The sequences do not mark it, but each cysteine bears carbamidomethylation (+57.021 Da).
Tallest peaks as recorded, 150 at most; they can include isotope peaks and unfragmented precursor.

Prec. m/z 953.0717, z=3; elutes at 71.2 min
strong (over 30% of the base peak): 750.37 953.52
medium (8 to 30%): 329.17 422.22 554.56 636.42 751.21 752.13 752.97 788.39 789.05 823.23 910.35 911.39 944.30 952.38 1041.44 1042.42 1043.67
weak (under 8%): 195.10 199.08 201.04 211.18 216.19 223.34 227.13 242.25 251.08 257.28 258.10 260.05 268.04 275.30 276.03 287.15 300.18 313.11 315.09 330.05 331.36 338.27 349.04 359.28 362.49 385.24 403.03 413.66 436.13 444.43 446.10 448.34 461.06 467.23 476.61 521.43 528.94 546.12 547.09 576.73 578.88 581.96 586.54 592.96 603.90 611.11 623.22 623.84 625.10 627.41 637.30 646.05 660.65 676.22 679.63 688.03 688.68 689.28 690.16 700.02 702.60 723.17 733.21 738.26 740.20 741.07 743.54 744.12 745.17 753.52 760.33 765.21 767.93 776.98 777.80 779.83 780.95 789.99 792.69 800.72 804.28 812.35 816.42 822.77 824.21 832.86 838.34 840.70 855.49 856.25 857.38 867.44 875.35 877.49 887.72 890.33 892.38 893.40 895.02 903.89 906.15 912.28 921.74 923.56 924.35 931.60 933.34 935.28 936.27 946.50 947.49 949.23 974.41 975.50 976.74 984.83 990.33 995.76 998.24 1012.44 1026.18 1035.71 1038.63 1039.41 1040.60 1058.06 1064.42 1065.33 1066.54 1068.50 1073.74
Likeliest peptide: RGDYMEAESSYSQALQMCPACFQK 99%
Molecular formula: C119H181N33O41S4 | Calculated mass: 2856.1976 Da | Precursor mass error: -1.5 ppm | Intensity explained: 26% | Cleavages seen: 10 of 23 | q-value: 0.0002 | Taxon: Mus musculus | Residues whose order the peaks leave open: R1-D3, Y4-M5, E6-S9, S10-S12, Q13-A14, L15-Q16, P19-C21, Q23-K24
Annotation:
- 275.30: y2
- 329.17: b3
- 422.22: y3
- 623.22: b5
- 636.42: b11-H2O^2+ or y5-NH3
- 688.68: b12^2+
- 750.37: y6
- 751.21: y6 isotope
- 788.39: b14^2+
- 892.38: y7-H2O
- 893.40: y7-NH3
- 910.35: y7
- 911.39: y7 isotope
- 924.35: a8
- 974.41: b17^2+
- 1039.41: b9
- 1040.60: b9 isotope
- 1041.44: y8
- 1042.42: y8 isotope

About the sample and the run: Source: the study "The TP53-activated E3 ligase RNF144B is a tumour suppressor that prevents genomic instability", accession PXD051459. Organism of origin: Mus musculus. Experimental condition: material: oncogene-expressing (E1A, HRas G12V) mouse embryonic fibroblasts; genotype: Rnf144b knockdown (shRNA); medium: DMEM with 10% FBS. Proteolysis was carried out with trypsin. Acquisition details: instrument Orbitrap Eclipse, fragmentation HCD. Fragment masses are of low resolution, good to about 0.5 m/z.